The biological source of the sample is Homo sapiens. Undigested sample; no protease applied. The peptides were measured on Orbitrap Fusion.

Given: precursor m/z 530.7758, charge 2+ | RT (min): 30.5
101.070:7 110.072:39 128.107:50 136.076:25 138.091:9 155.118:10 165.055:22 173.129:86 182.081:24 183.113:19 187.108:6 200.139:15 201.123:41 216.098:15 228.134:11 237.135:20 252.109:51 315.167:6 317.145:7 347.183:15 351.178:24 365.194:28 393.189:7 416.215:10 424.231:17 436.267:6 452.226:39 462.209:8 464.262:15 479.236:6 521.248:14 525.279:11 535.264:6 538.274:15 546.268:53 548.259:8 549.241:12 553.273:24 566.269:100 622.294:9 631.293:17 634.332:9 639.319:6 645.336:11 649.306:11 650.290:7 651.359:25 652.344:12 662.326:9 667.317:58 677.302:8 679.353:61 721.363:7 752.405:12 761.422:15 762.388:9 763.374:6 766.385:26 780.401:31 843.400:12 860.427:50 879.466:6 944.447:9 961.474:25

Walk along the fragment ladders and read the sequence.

In neutral form, the 2+ precursor at m/z 530.7758 has a mass of 1059.537 Da.

y series, read from the C-terminus, starting from water plus a proton (19.018):
y1 182.081: +163.063 = Y
y ion 546.268: +364.187 = an unassigned stretch
y ion 645.336: +99.068 = V
y ion 860.427: +215.091 = a gap that fits N + T, or Q + S (order open)
y ion 961.474: +101.047 = T
MH+ minus the last y ion: 99.07 = V

b series, N-terminal residue first, counted from a proton (1.007):
b2 201.123: +200.116 = a gap that fits L/I + S, or T + V (order open)
b4 416.215: +215.092 = a gap that fits N + T, or Q + S (order open)
b6 652.344: +236.129 = a gap that fits H + V (order open)
b7 766.385: +114.041 = N
b8 879.466: +113.081 = L/I
Interval from the last b ion to the full peptide (MH+ less H2O): 163.07 = Y

Given the precursor mass, the b ion at 652.344 and the y ion at 546.268 break bonds that are 137.06 apart: H

That gives VT<215.092>VHNLY; these steps do not settle the rest. Each L may be isoleucine.

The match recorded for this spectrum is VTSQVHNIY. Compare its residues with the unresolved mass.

215.092 Da is SQ, whose residues add up to 215.091.
Peptide mass: 1059.535 Da (calculated).

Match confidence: 0.99
Peak labels: a2 173.13, y4 546.27, y7 860.43, b2 201.12, imm H 110.07, SQVH internal 452.23, QVH internal 365.19, b7 766.39, y8 961.47, imm Y 136.08, VHN internal 351.18, y1 182.08, b2-H2O 183.11, VHNI internal 464.26, y7-NH3 843.40, b6 652.34, y5 645.34, b4 416.22, b6-H2O 634.33, y8-NH3 944.45, TSQ internal 317.15, imm Q 101.07, SQV internal 315.17, b8 879.47, QVHN internal 479.24